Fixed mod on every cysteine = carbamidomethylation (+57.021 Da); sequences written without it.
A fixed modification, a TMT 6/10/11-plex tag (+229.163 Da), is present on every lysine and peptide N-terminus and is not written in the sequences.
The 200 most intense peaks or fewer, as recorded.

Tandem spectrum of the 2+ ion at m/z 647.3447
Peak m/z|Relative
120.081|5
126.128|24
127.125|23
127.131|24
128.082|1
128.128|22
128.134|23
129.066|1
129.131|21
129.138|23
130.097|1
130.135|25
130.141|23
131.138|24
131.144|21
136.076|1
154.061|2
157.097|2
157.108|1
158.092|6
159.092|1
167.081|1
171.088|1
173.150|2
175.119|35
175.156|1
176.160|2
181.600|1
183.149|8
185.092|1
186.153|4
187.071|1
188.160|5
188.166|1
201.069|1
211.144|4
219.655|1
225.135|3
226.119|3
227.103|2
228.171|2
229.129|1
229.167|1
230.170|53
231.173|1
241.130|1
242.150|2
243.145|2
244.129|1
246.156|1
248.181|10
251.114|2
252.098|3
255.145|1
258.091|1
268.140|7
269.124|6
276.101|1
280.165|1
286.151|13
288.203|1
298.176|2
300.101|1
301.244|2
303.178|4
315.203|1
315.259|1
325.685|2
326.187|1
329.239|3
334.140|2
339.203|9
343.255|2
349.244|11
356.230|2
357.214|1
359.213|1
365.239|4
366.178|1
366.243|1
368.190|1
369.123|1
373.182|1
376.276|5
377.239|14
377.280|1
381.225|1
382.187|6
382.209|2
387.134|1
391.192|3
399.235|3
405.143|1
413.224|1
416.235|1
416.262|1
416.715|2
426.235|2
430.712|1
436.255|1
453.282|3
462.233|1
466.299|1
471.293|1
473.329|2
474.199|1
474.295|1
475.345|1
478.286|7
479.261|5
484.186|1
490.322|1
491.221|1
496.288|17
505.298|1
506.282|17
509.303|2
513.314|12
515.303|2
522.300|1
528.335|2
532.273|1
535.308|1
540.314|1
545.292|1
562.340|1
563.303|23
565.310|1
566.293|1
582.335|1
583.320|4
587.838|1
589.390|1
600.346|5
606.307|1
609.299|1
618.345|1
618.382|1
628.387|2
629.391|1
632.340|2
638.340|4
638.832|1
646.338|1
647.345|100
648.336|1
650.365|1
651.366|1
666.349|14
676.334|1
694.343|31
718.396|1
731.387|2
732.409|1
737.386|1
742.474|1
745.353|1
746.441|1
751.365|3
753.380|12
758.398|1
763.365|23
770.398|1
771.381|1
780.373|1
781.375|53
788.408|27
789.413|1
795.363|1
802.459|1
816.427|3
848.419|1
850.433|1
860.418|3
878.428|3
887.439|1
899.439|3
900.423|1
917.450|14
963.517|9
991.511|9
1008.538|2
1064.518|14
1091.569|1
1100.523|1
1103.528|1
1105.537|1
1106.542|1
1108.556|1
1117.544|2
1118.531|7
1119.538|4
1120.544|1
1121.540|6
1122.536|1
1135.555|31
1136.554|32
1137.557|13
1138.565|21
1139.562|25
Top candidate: FEGMSPLQR
Confidence: 99%
Runners-up: -
Modified residues: only the fixed ones
Mass error: -0.1 ppm
Share of listed intensity explained: 70%
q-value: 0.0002
From protein: BolA-like protein 1 (Bola1, A0A8I6AAH7)
Protein positions: 77-85
Precursor neutral mass: 1292.675 Da
Order not shown by the fragments: none
Assignments: 120.081 immonium F | 126.128 reporter ion | 127.125 reporter ion | 127.131 reporter ion | 128.128 reporter ion | 128.134 reporter ion | 129.131 reporter ion | 129.138 reporter ion | 130.135 reporter ion | 130.141 reporter ion | 131.138 reporter ion | 131.144 reporter ion | 157.097 int. SP-CO | 157.108 y1-H2O | 158.092 y1-NH3 | 167.081 int. SP-H2O | 175.119 y1 | 183.149 int. PL-CO | 185.092 int. SP | 187.071 int. EG | 211.144 int. PL | 230.170 whole tag | 231.173 whole tag+i | 242.150 int. LQ | 258.091 int. GMS-H2O | 276.101 int. GMS | 280.165 int. SPL-H2O | 286.151 y2-NH3 | 298.176 int. SPL | 303.178 y2 | 339.203 int. PLQ | 349.244 a1 | 377.239 b1 | 399.235 y3-NH3 | 405.143 int. EGMS | 416.262 y3 | 426.235 int. SPLQ | 478.286 a2 | 496.288 y4-NH3 | 506.282 b2 | 513.314 y4 | 535.308 a3 | 545.292 b3-H2O | 563.303 b3 | 582.335 y5-H2O | 583.320 y5-NH3 | 600.346 y5 | 638.340 parent-H2O²⁺ | 638.832 parent-NH3²⁺ | 647.345 parent²⁺ | 666.349 a4 | 676.334 b4-H2O | 694.343 b4 | 731.387 y6 | 753.380 a5 | 763.365 b5-H2O | 770.398 y7-H2O | 771.381 y7-NH3 | 781.375 b5 | 788.408 y7 | 789.413 y7+i | 850.433 a6 | 860.418 b6-H2O | 878.428 b6 | 899.439 y8-H2O | 900.423 y8-NH3 | 917.450 y8 | 963.517 a7 | 991.511 b7

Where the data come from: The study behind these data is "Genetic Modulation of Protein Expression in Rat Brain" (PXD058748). This sample is of Rattus norvegicus origin. The sample: material: whole brain. The enzyme used for digestion was trypsin. The mass spectrometer used was Orbitrap Fusion, with HCD as the fragmentation method.